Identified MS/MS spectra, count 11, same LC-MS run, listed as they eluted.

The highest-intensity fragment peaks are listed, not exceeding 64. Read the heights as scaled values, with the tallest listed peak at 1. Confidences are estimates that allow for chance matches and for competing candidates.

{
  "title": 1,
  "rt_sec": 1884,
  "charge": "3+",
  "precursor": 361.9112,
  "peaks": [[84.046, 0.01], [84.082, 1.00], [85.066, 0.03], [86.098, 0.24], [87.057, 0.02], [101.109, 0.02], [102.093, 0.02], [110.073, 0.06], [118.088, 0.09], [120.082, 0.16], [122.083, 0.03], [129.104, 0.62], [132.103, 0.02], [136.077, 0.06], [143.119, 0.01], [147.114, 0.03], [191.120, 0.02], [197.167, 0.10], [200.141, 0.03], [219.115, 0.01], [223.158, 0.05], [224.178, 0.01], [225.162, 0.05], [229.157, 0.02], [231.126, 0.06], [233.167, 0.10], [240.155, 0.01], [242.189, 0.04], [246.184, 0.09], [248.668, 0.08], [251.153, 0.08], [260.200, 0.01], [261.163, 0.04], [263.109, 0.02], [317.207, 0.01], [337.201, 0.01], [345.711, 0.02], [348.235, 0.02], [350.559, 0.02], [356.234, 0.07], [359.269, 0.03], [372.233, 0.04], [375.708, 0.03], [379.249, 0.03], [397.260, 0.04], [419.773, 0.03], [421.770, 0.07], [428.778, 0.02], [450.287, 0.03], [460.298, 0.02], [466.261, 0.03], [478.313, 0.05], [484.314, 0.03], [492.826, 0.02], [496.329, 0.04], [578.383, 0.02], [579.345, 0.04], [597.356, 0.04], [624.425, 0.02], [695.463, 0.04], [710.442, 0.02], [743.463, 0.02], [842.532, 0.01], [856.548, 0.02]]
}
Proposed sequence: KLFAKHIKV
Chance of being right: 99%
Runners-up: -
Share of listed intensity explained: 57%; Residues whose order the peaks leave open: none
Marked peaks: y1 = 118.088 | y2 = 246.184 | y3 = 359.269 | y4 = 496.329 | y4 2+ = 248.668 | y5 = 624.425 | y6 = 695.463 | y6 2+ = 348.235 | y7 = 842.532 | y7 2+ = 421.770 | y8 2+ = 478.313 | b2 = 242.189 | b4 = 460.298 | b7 2+ = 419.773 | y2-NH3 = 229.157 | y4-NH3 2+ = 240.155 | b2-H2O = 224.178 | b2-NH3 = 225.162 | b3-NH3 = 372.233 | a1 = 101.109 | precursor-NH3 3+ = 356.234 | internal-AKH = 337.201 | internal-KHI = 379.249 | internal-AKHI = 450.287 | immonium K-NH3 = 84.082 | immonium L/I = 86.098 | immonium H = 110.073 | immonium F = 120.082

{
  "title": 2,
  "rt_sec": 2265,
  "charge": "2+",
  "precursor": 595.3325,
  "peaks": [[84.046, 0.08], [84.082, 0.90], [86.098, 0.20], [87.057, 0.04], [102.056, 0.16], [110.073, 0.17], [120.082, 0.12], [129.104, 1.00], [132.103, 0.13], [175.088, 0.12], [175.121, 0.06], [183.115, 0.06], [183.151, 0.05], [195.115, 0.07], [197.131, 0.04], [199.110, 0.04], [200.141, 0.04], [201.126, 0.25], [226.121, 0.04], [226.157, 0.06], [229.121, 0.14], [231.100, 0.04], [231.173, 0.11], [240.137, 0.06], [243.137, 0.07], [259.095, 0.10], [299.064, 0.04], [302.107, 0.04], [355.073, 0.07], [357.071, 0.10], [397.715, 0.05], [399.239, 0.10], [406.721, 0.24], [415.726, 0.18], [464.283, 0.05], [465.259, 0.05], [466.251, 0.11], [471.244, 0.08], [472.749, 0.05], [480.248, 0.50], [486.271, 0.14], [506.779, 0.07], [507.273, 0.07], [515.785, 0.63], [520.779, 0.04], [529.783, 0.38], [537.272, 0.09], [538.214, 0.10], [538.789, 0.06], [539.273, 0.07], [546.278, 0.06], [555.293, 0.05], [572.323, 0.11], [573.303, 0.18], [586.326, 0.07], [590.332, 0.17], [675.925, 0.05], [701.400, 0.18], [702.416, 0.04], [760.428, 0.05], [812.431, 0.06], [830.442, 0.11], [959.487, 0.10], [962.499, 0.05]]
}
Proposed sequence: REISSKEEVL
Chance of being right: 99%
Runners-up: -
Share of listed intensity explained: 46%; Residues whose order the peaks leave open: R1-I3
Marked peaks: y1 = 132.103 | y2 = 231.173 | b3 = 399.239 | b4 = 486.271 | b5 = 573.303 | b6 = 701.400 | b7 = 830.442 | b7 2+ = 415.726 | b8 = 959.487 | b8 2+ = 480.248 | b9 2+ = 529.783 | y4-H2O = 471.244 | b5-H2O = 555.293 | b7-H2O = 812.431 | b7-H2O 2+ = 406.721 | b9-H2O 2+ = 520.779 | precursor-H2O 2+ = 586.326 | immonium E-H2O = 84.046 | immonium K-NH3 = 84.082 | immonium L/I = 86.098 | immonium E = 102.056

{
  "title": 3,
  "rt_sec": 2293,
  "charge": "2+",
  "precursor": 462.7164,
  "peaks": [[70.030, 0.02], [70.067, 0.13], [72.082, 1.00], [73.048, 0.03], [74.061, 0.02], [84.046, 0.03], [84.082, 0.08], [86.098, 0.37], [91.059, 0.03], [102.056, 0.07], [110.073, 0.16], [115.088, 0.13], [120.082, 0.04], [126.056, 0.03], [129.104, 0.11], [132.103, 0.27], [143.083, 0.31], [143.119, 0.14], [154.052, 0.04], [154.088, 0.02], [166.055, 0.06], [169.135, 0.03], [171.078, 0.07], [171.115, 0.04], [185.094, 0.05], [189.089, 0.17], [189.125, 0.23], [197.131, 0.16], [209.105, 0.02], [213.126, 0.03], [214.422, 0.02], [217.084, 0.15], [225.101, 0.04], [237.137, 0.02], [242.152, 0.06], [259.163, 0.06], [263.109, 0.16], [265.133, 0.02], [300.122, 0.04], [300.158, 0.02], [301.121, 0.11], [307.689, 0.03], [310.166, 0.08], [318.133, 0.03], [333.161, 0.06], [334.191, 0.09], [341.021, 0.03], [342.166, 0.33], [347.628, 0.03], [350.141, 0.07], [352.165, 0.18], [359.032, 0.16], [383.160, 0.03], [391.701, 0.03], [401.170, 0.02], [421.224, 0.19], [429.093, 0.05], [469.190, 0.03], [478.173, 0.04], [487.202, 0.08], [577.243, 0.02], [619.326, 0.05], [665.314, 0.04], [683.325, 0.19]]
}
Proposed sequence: SETTTSEGL
Chance of being right: 99%
Runners-up: -
Share of listed intensity explained: 23%; Residues whose order the peaks leave open: S1-E2, T4-E7
Marked peaks: y1 = 132.103 | y2 = 189.125 | b2 = 217.084 | b3 = 318.133 | y2-H2O = 171.115 | y3-H2O = 300.158 | b3-H2O = 300.122 | b4-H2O = 401.170 | a2 = 189.089 | immonium T = 74.061 | immonium E-H2O = 84.046 | immonium L/I = 86.098 | immonium E = 102.056

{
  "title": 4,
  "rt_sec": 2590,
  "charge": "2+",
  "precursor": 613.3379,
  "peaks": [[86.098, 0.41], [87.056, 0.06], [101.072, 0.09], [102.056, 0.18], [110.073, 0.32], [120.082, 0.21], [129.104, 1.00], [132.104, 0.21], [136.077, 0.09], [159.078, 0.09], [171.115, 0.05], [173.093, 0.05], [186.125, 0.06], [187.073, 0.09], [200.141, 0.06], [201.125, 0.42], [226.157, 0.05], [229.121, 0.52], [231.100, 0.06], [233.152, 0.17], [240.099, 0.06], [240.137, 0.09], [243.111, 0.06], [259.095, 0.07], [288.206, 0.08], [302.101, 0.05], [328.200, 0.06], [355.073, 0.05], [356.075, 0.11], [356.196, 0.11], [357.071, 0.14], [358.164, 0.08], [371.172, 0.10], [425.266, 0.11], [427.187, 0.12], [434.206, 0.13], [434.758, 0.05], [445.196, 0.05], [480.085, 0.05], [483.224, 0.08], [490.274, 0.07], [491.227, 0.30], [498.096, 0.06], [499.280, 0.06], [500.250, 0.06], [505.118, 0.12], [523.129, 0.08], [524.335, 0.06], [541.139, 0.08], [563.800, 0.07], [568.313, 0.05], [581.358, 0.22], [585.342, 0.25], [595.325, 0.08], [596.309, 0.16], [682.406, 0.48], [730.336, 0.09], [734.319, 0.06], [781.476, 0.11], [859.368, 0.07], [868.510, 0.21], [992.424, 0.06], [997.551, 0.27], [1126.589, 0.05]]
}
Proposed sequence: VEESVTGVHRL
Chance of being right: 99%
Runners-up: -
Share of listed intensity explained: 49%; Residues whose order the peaks leave open: none
Marked peaks: y1 = 132.104 | y2 = 288.206 | y3 = 425.266 | y4 = 524.335 | y5 = 581.358 | y6 = 682.406 | y7 = 781.476 | y8 = 868.510 | y8 2+ = 434.758 | y9 = 997.551 | y9 2+ = 499.280 | y10 = 1126.589 | y10 2+ = 563.800 | b2 = 229.121 | b3 = 358.164 | b4 = 445.196 | y9-H2O 2+ = 490.274 | b4-H2O = 427.187 | a2 = 201.125 | internal-TG = 159.078 | internal-EE-CO = 231.100 | internal-EE = 259.095 | immonium L/I = 86.098 | immonium E = 102.056 | immonium H = 110.073

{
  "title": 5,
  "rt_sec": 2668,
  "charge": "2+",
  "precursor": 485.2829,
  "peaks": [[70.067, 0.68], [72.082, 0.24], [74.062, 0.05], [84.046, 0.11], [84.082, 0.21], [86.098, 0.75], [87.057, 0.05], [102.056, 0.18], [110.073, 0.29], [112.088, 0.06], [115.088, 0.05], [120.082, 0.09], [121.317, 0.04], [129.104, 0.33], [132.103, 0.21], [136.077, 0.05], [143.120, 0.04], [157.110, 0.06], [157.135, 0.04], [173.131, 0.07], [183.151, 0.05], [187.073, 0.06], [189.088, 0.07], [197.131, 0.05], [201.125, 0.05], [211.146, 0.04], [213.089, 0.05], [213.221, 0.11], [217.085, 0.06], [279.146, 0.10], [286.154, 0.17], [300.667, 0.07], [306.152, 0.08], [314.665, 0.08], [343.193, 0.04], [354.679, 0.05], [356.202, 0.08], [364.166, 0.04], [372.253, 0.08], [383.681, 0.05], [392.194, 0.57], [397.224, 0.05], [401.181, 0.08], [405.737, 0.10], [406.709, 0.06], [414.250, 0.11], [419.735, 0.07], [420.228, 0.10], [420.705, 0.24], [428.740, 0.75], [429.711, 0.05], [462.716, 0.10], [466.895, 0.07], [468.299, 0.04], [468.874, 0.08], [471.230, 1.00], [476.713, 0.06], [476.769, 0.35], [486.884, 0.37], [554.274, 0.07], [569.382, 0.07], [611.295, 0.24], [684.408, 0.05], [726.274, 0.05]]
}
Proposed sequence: REDRAPLL
Chance of being right: 99%
Runners-up: -
Share of listed intensity explained: 34%; Residues whose order the peaks leave open: R1-E2, P6-L7
Marked peaks: y1 = 132.103 | y5 = 569.382 | y6 = 684.408 | b2 = 286.154 | b3 = 401.181 | b4 2+ = 279.146 | b5 2+ = 314.665 | b7 2+ = 419.735 | b5-NH3 = 611.295 | b5-NH3 2+ = 306.152 | b6-NH3 2+ = 354.679 | precursor-NH3 2+ = 476.769 | immonium P = 70.067 | immonium E-H2O = 84.046 | immonium L/I = 86.098 | immonium E = 102.056 | immonium R-NH3 = 112.088

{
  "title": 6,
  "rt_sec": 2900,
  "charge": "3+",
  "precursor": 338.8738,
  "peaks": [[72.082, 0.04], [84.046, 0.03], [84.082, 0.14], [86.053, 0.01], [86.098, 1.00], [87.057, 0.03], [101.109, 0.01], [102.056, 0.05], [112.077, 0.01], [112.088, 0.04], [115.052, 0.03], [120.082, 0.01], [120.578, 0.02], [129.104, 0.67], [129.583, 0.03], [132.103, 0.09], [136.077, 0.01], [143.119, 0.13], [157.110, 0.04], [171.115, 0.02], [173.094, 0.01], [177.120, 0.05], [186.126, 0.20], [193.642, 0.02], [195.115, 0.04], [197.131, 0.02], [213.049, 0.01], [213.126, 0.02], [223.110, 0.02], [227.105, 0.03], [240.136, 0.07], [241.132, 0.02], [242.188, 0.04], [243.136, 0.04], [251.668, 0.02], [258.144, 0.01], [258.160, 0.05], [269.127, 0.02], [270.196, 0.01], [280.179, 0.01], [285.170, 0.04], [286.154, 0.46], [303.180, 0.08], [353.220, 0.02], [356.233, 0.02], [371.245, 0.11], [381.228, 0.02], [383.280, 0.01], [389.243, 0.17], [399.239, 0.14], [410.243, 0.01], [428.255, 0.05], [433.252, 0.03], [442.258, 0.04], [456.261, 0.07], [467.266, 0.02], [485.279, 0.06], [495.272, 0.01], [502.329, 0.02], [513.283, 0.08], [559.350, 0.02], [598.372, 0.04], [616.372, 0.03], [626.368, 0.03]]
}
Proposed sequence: REIGGIKEL
Chance of being right: 99%
Runners-up: -
Share of listed intensity explained: 67%; Residues whose order the peaks leave open: R1-E2, K7-E8
Marked peaks: y1 = 132.103 | y3 = 389.243 | y4 = 502.329 | y4 2+ = 251.668 | y5 = 559.350 | y5 2+ = 280.179 | y6 = 616.372 | b2 = 286.154 | b3 = 399.239 | b4 = 456.261 | b5 = 513.283 | b6 = 626.368 | b8 2+ = 442.258 | y2-H2O = 243.136 | b2-NH3 = 269.127 | b3-H2O = 381.228 | b5-H2O = 495.272 | b8-H2O 2+ = 433.252 | a2 = 258.160 | a3 = 371.245 | a6 = 598.372 | internal-GG-CO = 87.057 | internal-GG = 115.052 | internal-IG-CO = 143.119 | internal-IG = 171.115 | internal-KE-H2O = 240.136 | internal-IK = 242.188 | internal-KE = 258.144 | internal-GGIK = 356.233 | internal-GIKE = 428.255 | immonium E-H2O = 84.046 | immonium K-NH3 = 84.082 | immonium L/I = 86.098 | immonium K = 101.109 | immonium E = 102.056 | immonium R-NH3 = 112.088

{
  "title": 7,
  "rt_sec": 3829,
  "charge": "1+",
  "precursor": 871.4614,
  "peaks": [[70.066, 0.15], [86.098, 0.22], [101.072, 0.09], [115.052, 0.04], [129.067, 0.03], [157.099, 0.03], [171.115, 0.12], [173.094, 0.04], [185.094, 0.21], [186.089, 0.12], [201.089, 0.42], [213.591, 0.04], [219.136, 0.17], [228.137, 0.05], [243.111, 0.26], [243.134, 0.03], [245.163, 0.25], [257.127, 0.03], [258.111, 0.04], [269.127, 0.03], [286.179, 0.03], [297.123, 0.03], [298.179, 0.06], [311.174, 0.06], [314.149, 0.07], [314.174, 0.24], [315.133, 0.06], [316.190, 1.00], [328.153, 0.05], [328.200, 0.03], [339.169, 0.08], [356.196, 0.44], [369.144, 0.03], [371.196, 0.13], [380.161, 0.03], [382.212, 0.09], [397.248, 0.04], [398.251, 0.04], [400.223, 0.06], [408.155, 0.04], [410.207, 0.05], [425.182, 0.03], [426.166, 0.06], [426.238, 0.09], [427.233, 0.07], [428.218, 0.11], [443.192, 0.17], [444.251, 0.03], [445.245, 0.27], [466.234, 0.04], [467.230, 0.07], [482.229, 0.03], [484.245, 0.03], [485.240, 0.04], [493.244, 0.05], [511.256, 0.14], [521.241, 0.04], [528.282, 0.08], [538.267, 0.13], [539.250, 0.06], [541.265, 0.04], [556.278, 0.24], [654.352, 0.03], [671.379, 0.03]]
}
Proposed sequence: AELGGQPSL
Chance of being right: 99%
Runners-up: -
Share of listed intensity explained: 70%; Residues whose order the peaks leave open: A1-E2, S8-L9
Marked peaks: y2 = 219.136 | y3 = 316.190 | y4 = 444.251 | y7 = 671.379 | b2 = 201.089 | b3 = 314.174 | b4 = 371.196 | b5 = 428.218 | b6 = 556.278 | y3-H2O = 298.179 | y4-H2O = 426.238 | y5-NH3 = 484.245 | y6-NH3 = 541.265 | y7-NH3 = 654.352 | b5-H2O = 410.207 | b6-H2O = 538.267 | b6-NH3 = 539.250 | a2 = 173.094 | a3 = 286.179 | a5 = 400.223 | a6 = 528.282 | internal-GG = 115.052 | internal-PS-CO = 157.099 | internal-LG = 171.115 | internal-PS = 185.094 | internal-GQ = 186.089 | internal-LGG = 228.137 | internal-GGQ = 243.111 | internal-EL = 243.134 | internal-LGGQ = 356.196 | immonium P = 70.066 | immonium L/I = 86.098 | immonium Q = 101.072

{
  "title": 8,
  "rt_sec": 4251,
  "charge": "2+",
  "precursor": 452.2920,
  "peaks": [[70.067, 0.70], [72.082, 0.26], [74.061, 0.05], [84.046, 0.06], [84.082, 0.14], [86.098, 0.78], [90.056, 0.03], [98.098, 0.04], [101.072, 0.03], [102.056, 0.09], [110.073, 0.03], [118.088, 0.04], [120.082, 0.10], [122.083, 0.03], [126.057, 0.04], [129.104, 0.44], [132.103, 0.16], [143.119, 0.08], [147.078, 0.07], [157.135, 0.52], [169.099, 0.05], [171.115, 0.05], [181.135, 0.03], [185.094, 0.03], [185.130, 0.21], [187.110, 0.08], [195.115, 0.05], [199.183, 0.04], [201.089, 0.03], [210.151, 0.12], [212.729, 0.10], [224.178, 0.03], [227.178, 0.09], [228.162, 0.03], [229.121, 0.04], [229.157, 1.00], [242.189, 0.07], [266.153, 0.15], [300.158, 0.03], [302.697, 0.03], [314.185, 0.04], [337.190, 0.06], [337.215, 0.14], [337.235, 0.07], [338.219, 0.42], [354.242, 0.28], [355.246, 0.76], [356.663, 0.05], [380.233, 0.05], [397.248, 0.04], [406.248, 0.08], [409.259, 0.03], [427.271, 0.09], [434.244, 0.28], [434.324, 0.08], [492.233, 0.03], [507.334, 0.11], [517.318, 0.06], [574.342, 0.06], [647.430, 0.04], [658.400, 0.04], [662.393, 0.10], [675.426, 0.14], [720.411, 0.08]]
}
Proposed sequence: KLPPAPAPL
Chance of being right: 99%
Runners-up: -
Share of listed intensity explained: 47%; Residues whose order the peaks leave open: K1-L2, P3-A5
Marked peaks: y1 = 132.103 | y2 = 229.157 | y4 = 397.248 | y7 = 662.393 | b2 = 242.189 | b5 = 507.334 | b6 2+ = 302.697 | b7 = 675.426 | b7 2+ = 338.219 | b2-H2O = 224.178 | b7-NH3 = 658.400 | a7 = 647.430 | internal-PPA = 266.153 | internal-PAPA = 337.190 | internal-PPAPA = 434.244 | immonium P = 70.067 | immonium K-NH3 = 84.082 | immonium L/I = 86.098

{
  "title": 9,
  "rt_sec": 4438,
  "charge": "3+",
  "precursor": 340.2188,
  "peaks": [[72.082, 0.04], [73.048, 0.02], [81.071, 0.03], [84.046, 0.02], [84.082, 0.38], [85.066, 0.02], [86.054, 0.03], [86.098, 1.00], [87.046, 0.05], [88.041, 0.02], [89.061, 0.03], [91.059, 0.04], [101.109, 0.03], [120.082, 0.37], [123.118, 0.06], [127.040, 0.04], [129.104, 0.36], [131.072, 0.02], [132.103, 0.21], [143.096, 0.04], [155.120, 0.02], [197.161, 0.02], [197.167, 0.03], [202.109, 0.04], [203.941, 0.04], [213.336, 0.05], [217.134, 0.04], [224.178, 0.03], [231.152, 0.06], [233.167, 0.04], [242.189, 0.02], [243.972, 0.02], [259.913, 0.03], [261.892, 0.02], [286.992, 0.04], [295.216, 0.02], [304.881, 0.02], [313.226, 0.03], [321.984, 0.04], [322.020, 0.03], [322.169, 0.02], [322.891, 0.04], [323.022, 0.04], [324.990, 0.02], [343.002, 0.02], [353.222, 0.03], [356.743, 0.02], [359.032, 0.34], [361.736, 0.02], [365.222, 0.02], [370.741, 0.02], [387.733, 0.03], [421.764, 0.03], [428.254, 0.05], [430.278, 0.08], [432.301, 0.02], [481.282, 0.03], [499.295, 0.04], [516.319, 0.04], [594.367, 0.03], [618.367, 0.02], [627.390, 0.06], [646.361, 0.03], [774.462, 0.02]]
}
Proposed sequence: KLADAKIFL
Chance of being right: 99%
Runners-up: -
Share of listed intensity explained: 52%; Residues whose order the peaks leave open: K1-L2
Marked peaks: y1 = 132.103 | b2 = 242.189 | b3 = 313.226 | b4 = 428.254 | b5 = 499.295 | b6 = 627.390 | b7 2+ = 370.741 | b2-H2O = 224.178 | b3-H2O = 295.216 | b5-H2O = 481.282 | b7-H2O 2+ = 361.736 | a1 = 101.109 | immonium K-NH3 = 84.082 | immonium L/I = 86.098 | immonium D = 88.041 | immonium F = 120.082

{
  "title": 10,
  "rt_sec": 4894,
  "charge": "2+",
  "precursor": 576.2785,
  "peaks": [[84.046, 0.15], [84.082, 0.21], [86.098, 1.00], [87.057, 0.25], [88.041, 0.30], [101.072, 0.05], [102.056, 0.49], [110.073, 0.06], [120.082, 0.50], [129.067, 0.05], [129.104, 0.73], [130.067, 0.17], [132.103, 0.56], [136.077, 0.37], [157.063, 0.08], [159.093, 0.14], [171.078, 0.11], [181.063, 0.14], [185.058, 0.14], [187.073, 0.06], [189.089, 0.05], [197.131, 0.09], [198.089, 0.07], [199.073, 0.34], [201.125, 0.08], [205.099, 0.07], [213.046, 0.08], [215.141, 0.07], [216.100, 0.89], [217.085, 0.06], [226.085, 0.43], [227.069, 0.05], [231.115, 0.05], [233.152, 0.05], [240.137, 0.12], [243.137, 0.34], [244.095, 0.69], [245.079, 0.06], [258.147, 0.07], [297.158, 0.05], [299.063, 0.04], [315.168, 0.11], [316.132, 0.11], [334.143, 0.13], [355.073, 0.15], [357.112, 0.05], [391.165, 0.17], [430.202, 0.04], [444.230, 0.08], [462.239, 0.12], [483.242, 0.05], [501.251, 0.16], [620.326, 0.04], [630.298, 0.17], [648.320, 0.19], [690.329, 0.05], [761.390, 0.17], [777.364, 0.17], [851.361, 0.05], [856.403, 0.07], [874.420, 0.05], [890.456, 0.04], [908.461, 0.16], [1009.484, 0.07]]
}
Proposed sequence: NEFGEKWEL
Chance of being right: 90%
Runners-up: -
Share of listed intensity explained: 63%; Residues whose order the peaks leave open: N1-E2, G4-E8
Marked peaks: y1 = 132.103 | y6 = 761.390 | y7 = 908.461 | b2 = 244.095 | b3 = 391.165 | y2-H2O = 243.137 | y7-H2O = 890.456 | b2-H2O = 226.085 | b2-NH3 = 227.069 | a1 = 87.057 | a2 = 216.100 | internal-GE = 187.073 | internal-FG = 205.099 | internal-EK-H2O = 240.137 | internal-EK = 258.147 | internal-GEK-H2O = 297.158 | internal-GEK = 315.168 | internal-WE = 316.132 | internal-EFG = 334.143 | internal-EKW = 444.230 | internal-FGEK = 462.239 | internal-GEKW = 501.251 | immonium E-H2O = 84.046 | immonium K-NH3 = 84.082 | immonium L/I = 86.098 | immonium E = 102.056 | immonium F = 120.082 | immonium W = 159.093

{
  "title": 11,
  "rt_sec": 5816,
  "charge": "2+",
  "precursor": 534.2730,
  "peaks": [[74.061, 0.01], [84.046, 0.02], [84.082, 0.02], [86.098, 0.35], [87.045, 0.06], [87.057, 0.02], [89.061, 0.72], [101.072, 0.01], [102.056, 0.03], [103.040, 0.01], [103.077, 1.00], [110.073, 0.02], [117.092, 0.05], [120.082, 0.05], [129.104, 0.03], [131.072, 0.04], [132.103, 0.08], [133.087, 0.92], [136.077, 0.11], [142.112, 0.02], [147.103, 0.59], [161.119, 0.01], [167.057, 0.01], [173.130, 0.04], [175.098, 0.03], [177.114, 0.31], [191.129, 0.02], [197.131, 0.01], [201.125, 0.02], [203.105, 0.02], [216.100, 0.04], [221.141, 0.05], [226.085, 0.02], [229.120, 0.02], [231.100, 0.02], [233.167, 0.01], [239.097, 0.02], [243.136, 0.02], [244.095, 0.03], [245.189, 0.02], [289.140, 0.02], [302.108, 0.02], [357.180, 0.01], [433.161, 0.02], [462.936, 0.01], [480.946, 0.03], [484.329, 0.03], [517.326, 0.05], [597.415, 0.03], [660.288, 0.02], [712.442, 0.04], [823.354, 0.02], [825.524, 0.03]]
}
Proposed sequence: TESDINYLL
Chance of being right: 90%
Runners-up: -
Share of listed intensity explained: 14%; Residues whose order the peaks leave open: T1-E2, S3-D4, I5-N6
Marked peaks: y1 = 132.103 | y2 = 245.189 | b2 = 231.100 | b4 = 433.161 | b6 = 660.288 | b7 = 823.354 | a1 = 74.061 | a2 = 203.105 | immonium E-H2O = 84.046 | immonium L/I = 86.098 | immonium N = 87.057 | immonium E = 102.056 | immonium Y = 136.077

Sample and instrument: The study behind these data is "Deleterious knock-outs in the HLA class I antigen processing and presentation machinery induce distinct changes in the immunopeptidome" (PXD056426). The sample originates from Homo sapiens. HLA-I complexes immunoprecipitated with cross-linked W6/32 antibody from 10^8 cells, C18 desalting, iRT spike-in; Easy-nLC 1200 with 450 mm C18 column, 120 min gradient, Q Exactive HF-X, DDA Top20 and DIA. Conditions of this sample: strain: HAP1; material: cultured cells; extract: HLA class I immunopeptides (W6/32 immunoprecipitation). The experiment did not involve protease digestion of the sample. The technique used to fragment the peptides was HCD.